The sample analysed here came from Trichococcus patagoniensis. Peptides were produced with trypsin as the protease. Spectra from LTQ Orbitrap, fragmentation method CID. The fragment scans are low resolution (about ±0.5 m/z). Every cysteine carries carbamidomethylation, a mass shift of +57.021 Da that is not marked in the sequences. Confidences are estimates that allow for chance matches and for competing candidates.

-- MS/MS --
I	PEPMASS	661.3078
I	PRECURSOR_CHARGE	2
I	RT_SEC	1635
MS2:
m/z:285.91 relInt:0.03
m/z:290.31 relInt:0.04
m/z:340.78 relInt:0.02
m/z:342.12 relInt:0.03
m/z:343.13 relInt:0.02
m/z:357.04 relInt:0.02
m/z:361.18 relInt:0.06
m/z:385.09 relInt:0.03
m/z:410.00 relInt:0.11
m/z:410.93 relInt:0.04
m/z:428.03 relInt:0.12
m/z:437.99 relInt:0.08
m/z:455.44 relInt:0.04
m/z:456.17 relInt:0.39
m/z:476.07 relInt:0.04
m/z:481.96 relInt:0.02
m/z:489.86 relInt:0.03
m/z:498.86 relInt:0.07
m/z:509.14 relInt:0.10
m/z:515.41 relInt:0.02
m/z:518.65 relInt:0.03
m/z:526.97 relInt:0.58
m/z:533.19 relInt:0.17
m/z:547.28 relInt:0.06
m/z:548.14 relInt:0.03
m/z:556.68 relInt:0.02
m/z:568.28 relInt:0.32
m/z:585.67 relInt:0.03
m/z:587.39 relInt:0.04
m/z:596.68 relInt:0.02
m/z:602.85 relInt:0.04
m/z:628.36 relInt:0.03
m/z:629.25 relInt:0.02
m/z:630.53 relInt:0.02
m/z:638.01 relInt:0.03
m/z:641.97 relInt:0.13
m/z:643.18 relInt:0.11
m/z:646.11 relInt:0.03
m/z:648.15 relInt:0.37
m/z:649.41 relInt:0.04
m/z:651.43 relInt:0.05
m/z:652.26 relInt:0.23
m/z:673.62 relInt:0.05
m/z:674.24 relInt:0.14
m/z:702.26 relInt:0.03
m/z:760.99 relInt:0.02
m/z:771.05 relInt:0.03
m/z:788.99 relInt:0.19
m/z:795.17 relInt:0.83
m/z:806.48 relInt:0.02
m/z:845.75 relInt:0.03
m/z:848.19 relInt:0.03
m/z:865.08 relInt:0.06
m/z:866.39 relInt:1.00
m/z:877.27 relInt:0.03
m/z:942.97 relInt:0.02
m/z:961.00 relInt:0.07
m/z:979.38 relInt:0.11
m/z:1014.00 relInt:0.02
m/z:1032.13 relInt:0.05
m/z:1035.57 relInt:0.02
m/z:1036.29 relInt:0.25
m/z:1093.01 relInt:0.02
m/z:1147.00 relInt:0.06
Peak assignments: 285.91 -> b3+; 361.18 -> y3+; 428.03 -> a5+; 437.99 -> b5-H2O+; 456.17 -> b5+; 476.07 -> y4+; 509.14 -> b6-H2O+; 518.65 -> y10++; 526.97 -> b6+; 533.19 -> y5+; 568.28 -> y11++; 648.15 -> y6+; 652.26 -> prec-H2O++; 674.24 -> b7+; 788.99 -> b8+; 795.17 -> y7+; 848.19 -> y8-H2O+; 866.39 -> y8+; 979.38 -> y9+; 1036.29 -> y10+
Call: ADVGLAFDGDADR
Confidence: 0.99
Other candidates: none
Formula: C55H84N16O22
Share of listed intensity explained: 75%
Organism: Trichococcus patagoniensis
Observed mass: 1320.601 Da
Order not fixed by the main ion series: A1-D2, A11-R13